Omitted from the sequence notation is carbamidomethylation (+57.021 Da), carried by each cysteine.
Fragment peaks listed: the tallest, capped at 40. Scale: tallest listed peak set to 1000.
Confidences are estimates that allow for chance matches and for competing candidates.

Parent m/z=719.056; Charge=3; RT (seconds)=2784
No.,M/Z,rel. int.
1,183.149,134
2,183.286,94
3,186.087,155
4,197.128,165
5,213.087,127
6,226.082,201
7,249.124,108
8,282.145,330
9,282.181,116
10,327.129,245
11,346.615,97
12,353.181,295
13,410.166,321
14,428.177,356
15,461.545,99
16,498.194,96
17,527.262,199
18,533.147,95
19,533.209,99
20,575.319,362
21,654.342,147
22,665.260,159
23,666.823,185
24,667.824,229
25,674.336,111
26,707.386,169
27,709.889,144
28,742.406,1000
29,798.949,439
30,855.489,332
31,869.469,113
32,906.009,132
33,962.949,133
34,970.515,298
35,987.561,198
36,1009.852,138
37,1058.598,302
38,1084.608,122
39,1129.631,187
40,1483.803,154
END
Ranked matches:
1. (ac)-SNTTILPAWAAGLKNPPAYK [fairly high, 90%]
Elemental formula: C100H155N25O28
Bond coverage: 8 of 19
Protein: ER membrane protein complex subunit 4 (CTHT_0039480, G0S4A5)
Location: 2-21
Organism: Chaetomium thermophilum
What each peak is:
  575.319 y5
  987.561 y9
  1058.598 y10
  1129.631 y11
  1483.803 y14
  742.406 y14 2+
  798.949 y15 2+
  855.489 y16 2+
  906.009 y17 2+
  226.082 b2-H2O
  327.129 b3-H2O
  428.177 b4-H2O
  654.342 b6-H2O
  282.181 internal LPA

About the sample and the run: Sample species: Thermochaetoides thermophila. Conditions of this sample: material: purified mitochondrial complex I. Proteins were cut into peptides with trypsin. Instrument: Orbitrap Fusion Lumos, HCD.